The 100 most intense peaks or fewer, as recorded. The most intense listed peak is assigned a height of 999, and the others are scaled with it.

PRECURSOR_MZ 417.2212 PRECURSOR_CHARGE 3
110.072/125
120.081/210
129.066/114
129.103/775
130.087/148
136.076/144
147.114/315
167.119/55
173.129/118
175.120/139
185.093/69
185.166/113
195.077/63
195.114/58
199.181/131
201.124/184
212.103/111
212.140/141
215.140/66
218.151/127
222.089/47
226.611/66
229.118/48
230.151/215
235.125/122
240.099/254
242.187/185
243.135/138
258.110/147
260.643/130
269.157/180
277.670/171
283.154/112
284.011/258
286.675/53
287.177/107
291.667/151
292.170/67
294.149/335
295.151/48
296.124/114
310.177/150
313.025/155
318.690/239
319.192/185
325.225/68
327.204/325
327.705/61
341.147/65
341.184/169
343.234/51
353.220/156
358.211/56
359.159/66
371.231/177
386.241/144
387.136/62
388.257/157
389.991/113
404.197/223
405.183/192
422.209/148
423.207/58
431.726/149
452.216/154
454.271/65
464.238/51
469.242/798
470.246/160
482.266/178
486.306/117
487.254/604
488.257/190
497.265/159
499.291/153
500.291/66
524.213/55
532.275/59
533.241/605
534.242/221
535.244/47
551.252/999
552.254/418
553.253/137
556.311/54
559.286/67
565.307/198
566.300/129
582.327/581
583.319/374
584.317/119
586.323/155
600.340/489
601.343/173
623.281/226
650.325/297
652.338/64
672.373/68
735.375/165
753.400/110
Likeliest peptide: KLEQTVEQM(ox)K
Conf.: almost certain, 99%
Next best: none
Modified residues: oxidation on M9
Molecular formula: C52H92N14O19S
Precursor error: +2.7 ppm
Protein's organism: Homo sapiens
Marked peaks: y1-H2O+ at 129.103 | y1-NH3+ at 130.087 | y1+ at 147.114 | y2-CH4SO+ at 230.151 | b2+ at 242.187 | b5-H2O++ at 291.667 | b5-H2O++ iso1 at 292.170 | y2+ at 294.149 | y2+ iso1 at 295.151 | int(EQT-H2O) at 341.147 | a3+ at 343.234 | b3-H2O+ at 353.220 | y3-CH4SO+ at 358.211 | int(EQT) at 359.159 | b3+ at 371.231 | y3-H2O+ at 404.197 | y3-NH3+ at 405.183 | y3+ at 422.209 | b4-NH3+ at 482.266 | y4-CH4SO+ at 487.254 | y4-CH4SO+ iso1 at 488.257 | b4+ at 499.291 | b4+ iso1 at 500.291 | y4-H2O+ at 533.241 | y4-H2O+ iso1 at 534.242 | y4-H2O+ iso2 at 535.244 | y4+ at 551.252 | y4+ iso1 at 552.254 | y4+ iso2 at 553.253 | b5-H2O+ at 582.327 | y5-CH4SO+ at 586.323 | b5+ at 600.340 | b5+ iso1 at 601.343 | y5+ at 650.325

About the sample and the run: Sample source (organism): Homo sapiens. The digest was prepared with trypsin. Acquired with HCD fragmentation.